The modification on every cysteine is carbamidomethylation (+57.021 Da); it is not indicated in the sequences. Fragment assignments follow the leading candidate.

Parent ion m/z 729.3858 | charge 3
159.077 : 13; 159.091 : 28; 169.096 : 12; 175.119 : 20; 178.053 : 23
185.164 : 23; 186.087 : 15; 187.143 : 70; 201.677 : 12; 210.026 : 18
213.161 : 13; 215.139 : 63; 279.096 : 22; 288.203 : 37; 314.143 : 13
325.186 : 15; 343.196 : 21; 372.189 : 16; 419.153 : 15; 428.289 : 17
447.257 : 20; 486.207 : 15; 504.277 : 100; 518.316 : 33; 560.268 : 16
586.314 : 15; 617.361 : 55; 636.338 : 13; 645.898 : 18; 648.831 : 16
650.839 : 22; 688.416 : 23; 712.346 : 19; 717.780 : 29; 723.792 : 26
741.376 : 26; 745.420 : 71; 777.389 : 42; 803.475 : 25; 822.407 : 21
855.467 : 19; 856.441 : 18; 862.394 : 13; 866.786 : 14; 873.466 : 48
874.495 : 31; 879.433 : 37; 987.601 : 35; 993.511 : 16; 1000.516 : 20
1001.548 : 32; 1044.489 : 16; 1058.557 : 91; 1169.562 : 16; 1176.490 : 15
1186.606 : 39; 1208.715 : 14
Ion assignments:
175.119 y1
288.203 y2
504.277 y4
617.361 y5
745.420 y6
873.466 y7
1001.548 y8
1058.557 y9
1186.606 y10
215.139 b2
343.196 b4
1000.516 b10
855.467 y7-H2O
856.441 y7-NH3
648.831 y11-H2O 2+
325.186 b4-H2O
741.376 b8-H2O
187.143 a2
186.087 internal-QG
314.143 internal-QQG
Call: TLAGLESSIQQGQQQLSELR
P(correct): 50%
Next best: TIAGLESSIQQGQQQLSELR (50%)
Leucine and isoleucine cannot be told apart here.

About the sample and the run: Tagged SARS-CoV-2 proteins expressed in human cells, affinity purified with interacting host proteins, digested and analysed by LC-MS/MS on a Q Exactive Plus; results processed with MaxQuant. Protease: trypsin. The instrument was Q Exactive Plus.